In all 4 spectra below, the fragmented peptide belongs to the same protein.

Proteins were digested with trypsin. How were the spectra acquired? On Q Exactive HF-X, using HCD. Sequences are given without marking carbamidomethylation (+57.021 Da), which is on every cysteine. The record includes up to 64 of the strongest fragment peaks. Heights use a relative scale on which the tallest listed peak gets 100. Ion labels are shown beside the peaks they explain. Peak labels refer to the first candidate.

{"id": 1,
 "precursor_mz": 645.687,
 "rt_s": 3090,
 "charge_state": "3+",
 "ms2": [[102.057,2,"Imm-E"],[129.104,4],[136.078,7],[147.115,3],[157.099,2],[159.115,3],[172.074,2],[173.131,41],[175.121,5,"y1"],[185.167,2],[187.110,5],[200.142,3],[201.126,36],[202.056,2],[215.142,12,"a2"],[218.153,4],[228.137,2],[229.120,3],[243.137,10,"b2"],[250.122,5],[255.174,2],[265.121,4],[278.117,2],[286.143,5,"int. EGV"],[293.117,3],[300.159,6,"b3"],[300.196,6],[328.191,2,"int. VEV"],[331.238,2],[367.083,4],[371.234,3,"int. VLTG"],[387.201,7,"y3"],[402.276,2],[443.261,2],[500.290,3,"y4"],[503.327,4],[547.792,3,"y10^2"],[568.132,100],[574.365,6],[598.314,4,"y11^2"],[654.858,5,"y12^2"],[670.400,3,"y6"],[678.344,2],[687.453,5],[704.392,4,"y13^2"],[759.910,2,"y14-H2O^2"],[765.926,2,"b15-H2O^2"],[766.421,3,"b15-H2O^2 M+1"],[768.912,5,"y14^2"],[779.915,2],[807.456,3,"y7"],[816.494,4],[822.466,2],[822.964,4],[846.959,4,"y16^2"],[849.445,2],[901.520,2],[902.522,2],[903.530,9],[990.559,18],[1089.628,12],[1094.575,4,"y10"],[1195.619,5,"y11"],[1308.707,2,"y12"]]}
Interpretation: IEGVEVLTGTEHGIIPDR, probability 99%
Probable second peptide in the scan: SIVSSELATAIAK [z=2] - y1 147.115, b2 201.126, y2 218.153, b3 300.196, y3 331.238, y4 402.276, y5 503.327, y6 574.365, y7 687.453, y8 816.494, y9 903.530, y10 990.559, y11 1089.628

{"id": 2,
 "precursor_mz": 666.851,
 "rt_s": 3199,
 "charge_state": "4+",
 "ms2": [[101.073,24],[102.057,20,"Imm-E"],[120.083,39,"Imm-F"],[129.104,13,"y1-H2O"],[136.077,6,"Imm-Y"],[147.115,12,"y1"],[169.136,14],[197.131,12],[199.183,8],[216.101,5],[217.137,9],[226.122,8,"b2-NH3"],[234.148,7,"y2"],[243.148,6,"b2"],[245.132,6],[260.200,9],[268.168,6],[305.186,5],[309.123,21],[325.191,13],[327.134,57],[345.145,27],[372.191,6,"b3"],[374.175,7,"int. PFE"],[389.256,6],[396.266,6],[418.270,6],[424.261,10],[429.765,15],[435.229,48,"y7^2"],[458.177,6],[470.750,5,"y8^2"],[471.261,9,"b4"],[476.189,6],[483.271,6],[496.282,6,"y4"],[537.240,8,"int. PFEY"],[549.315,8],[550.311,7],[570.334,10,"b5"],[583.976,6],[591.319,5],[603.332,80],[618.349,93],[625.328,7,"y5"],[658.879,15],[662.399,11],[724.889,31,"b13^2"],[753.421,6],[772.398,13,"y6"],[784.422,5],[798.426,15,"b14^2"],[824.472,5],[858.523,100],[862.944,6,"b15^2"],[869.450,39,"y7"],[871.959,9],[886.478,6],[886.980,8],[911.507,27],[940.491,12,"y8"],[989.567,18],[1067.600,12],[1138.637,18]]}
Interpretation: NKEVVVNATHELNFEAPFEYVSK, probability 99%

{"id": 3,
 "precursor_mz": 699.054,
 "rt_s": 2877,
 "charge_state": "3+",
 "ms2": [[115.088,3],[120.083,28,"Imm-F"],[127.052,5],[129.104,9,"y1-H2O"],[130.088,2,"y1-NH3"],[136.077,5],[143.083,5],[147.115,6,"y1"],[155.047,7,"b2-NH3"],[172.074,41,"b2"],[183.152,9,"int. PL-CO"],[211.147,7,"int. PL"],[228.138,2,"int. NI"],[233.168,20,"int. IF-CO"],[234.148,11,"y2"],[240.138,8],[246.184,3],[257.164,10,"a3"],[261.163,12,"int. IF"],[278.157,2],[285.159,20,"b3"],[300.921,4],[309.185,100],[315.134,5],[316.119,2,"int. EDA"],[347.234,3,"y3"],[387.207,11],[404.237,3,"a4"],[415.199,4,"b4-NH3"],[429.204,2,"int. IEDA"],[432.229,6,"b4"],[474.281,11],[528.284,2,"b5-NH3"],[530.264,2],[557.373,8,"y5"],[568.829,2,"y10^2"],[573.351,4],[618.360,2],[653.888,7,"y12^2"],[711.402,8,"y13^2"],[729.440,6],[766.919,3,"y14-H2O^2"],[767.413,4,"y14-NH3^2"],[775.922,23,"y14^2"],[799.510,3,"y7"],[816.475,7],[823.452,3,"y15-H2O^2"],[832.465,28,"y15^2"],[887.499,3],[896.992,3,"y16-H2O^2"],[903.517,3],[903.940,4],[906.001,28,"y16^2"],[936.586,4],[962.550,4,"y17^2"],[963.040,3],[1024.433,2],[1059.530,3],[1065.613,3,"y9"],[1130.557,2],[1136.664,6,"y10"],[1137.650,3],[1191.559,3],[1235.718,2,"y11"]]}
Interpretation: GNIFIEDAVAEHNKPLISK, probability 99%

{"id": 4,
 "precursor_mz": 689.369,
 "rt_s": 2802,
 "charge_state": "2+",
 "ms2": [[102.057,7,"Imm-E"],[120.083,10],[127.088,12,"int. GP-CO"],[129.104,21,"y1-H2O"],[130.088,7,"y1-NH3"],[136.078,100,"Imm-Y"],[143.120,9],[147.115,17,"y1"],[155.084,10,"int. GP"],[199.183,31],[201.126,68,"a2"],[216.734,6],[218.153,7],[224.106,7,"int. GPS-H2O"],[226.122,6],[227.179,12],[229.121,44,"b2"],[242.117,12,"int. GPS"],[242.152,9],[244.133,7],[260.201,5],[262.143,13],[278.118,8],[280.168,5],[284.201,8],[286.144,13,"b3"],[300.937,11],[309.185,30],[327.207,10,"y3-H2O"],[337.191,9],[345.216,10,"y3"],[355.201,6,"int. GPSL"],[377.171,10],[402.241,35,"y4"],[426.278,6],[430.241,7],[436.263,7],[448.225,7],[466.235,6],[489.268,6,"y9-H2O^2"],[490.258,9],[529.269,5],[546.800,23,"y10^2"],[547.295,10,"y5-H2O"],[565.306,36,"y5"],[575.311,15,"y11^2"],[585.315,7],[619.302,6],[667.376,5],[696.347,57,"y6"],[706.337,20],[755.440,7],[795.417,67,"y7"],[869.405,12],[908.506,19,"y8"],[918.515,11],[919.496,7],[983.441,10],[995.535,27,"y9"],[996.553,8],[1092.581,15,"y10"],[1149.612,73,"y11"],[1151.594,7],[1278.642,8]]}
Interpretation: VEGPSLVMYGPTK, probability 99%

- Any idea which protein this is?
  UDP-N-acetylglucosamine 1-carboxyvinyltransferase (murA, A0AAW9JLJ6, Carnobacterium maltaromaticum).

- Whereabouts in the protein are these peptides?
  NKEVVVNATHELNFEAPFEYVSK (71-93), IEGVEVLTGTEHGIIPDR (218-235), GNIFIEDAVAEHNKPLISK (250-268), VEGPSLVMYGPTK (349-361).

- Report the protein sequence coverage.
  73 of 435 residues; coverage 17%.